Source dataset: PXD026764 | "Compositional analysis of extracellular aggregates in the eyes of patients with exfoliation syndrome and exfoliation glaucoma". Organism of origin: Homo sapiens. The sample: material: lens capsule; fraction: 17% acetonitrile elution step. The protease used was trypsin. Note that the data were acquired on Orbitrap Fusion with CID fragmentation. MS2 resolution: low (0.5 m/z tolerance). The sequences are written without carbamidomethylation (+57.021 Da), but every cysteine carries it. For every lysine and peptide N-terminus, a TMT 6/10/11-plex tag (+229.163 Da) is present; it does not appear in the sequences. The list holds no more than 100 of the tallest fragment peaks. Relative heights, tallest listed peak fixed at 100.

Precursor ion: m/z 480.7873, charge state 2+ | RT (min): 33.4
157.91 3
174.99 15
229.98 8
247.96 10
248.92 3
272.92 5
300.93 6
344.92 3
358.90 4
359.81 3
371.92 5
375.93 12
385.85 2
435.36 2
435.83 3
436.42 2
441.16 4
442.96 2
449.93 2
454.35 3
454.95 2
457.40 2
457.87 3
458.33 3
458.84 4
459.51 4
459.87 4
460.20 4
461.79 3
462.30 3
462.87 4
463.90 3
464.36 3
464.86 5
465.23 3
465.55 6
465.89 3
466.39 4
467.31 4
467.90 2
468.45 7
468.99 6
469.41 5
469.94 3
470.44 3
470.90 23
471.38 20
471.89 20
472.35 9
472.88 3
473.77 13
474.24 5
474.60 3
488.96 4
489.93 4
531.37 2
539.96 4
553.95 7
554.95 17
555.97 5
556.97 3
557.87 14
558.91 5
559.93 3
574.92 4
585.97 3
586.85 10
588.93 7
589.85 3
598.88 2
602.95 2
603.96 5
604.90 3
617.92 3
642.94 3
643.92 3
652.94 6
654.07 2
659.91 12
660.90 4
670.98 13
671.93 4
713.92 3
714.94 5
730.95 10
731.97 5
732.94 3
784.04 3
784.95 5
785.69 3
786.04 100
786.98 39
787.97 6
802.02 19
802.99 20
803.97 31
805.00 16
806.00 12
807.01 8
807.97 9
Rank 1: AAVSLDR
How sure: probable, 95%
Mods: only the fixed ones
Calculated monoisotopic mass: 959.5603 Da
Mass error: -0.2 ppm
Intensity explained: 38%
Order not fixed by the main ion series: none
Fragment matches: 174.99 y1, 489.93 y4, 588.93 y5, 659.91 y6, 300.93 b1, 371.92 b2, 470.90 b3, 557.87 b4, 670.98 b5, 786.04 b6, 539.96 b4-H2O, 442.96 a3, 471.38 prec-H2O²⁺, 558.91 b4 isotope, 589.85 y5 isotope, 660.90 y6 isotope, 671.93 b5 isotope, 786.98 b6 isotope